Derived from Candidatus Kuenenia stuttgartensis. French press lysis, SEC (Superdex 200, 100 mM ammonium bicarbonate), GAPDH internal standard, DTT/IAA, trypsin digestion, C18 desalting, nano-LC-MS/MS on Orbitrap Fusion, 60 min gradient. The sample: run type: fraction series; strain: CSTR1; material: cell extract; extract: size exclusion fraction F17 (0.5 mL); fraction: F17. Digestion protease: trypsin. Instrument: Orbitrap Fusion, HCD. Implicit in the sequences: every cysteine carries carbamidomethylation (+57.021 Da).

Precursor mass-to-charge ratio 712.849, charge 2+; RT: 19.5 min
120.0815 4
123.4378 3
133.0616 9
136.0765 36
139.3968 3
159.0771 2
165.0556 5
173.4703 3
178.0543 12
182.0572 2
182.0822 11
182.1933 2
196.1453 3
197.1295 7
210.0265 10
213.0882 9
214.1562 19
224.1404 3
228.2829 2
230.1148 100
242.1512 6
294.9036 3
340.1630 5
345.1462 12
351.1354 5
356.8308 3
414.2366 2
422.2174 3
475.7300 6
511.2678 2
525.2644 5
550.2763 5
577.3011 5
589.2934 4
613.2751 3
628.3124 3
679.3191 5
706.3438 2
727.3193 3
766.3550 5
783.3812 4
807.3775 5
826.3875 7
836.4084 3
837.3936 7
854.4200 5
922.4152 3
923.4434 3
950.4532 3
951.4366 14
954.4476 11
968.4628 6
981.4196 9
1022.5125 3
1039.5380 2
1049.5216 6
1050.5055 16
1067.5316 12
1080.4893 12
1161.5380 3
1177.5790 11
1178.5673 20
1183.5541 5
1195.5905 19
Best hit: QIFGAEHANVQPN
How sure: almost certain, 99%
Alternatives: -
Modifications: none
Formula: C62H93N19O20
Bond coverage: 7 of 12
Order not shown by the fragments: Q1-I2, F3-H7
Ions assigned: immonium F = 120.08; y(1) = 133.06; y(2)-17 = 213.09; a(2) = 214.16; b(2)-18 = 224.14; y(2) = 230.11; b(2) = 242.15; y(3)-18 = 340.16; int HANV = 422.22; b(9)-18^2 = 475.73; b(10)-18^2 = 525.26; b(11)-18^2 = 589.29; b(6)-18 = 628.31; b(7)-17 = 766.36; b(7) = 783.38; b(8)-18 = 836.41; b(8)-17 = 837.39; b(8) = 854.42; b(9)-18 = 950.45; b(9)-17 = 951.44; b(9) = 968.46; a(10) = 1039.54; b(10)-18 = 1049.52; b(10)-17 = 1050.51; b(10) = 1067.53; b(11)-18 = 1177.58; b(11)-17 = 1178.57; y(11) = 1183.55; b(11) = 1195.59